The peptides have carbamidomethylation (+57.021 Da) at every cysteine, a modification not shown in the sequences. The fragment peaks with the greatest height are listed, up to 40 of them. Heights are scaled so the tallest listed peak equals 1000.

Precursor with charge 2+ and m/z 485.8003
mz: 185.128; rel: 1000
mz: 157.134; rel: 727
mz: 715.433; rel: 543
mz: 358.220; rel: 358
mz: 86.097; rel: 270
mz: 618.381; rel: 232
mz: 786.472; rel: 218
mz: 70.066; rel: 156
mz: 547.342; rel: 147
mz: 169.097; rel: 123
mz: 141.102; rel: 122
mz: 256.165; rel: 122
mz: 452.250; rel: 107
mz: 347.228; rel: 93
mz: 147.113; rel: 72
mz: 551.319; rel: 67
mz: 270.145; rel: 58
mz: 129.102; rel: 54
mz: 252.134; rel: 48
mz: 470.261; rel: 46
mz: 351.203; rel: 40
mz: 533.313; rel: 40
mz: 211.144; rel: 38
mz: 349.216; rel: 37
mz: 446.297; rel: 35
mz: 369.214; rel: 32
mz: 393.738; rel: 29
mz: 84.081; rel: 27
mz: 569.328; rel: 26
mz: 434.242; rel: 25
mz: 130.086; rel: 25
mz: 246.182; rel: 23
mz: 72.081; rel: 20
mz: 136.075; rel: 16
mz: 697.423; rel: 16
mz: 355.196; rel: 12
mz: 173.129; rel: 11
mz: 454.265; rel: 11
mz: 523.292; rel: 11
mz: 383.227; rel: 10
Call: ALAPATVTVK, probability 99%
Elemental formula: C44H79N11O13; Intensity explained: 92%; Cleavages seen: 8 of 9; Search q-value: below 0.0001; Taxon: Sordaria macrospora
Fragment annotation:
mz: 185.128; rel: 1000; label: b2
mz: 157.134; rel: 727; label: a2
mz: 715.433; rel: 543; label: y7
mz: 358.220; rel: 358; label: y7^2
mz: 86.097; rel: 270; label: immonium L/I
mz: 618.381; rel: 232; label: y6
mz: 786.472; rel: 218; label: y8
mz: 70.066; rel: 156; label: immonium P
mz: 547.342; rel: 147; label: y5
mz: 169.097; rel: 123; label: internal-AP
mz: 141.102; rel: 122; label: internal-AP-CO
mz: 256.165; rel: 122; label: b3
mz: 452.250; rel: 107; label: ?
mz: 347.228; rel: 93; label: y3
mz: 147.113; rel: 72; label: y1
mz: 551.319; rel: 67; label: ?
mz: 270.145; rel: 58; label: internal-PAT
mz: 129.102; rel: 54; label: y1-H2O
mz: 252.134; rel: 48; label: internal-PAT-H2O
mz: 470.261; rel: 46; label: internal-PATVT
mz: 351.203; rel: 40; label: ?
mz: 533.313; rel: 40; label: ?
mz: 211.144; rel: 38; label: ?
mz: 349.216; rel: 37; label: y7-H2O^2
mz: 446.297; rel: 35; label: y4
mz: 369.214; rel: 32; label: internal-PATV
mz: 393.738; rel: 29; label: y8^2
mz: 84.081; rel: 27; label: immonium K-NH3
mz: 569.328; rel: 26; label: internal-PATVTV
mz: 434.242; rel: 25; label: ?
mz: 130.086; rel: 25; label: y1-NH3
mz: 246.182; rel: 23; label: y2
mz: 72.081; rel: 20; label: immonium V
mz: 136.075; rel: 16; label: ?
mz: 697.423; rel: 16; label: y7-H2O
mz: 355.196; rel: 12; label: ?
mz: 173.129; rel: 11; label: ?
mz: 454.265; rel: 11; label: ?
mz: 523.292; rel: 11; label: ?
mz: 383.227; rel: 10; label: ?

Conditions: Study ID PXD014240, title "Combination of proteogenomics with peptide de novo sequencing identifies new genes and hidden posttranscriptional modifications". Organism(s): Sordaria macrospora. The sample: strain: R19027 (wild type); genotype: wild type; genome: PRJNA391581; material: mycelium; time: 7 days; medium: BMM liquid medium; method: trypsin digestion, pH 8. Protein cleavage by trypsin.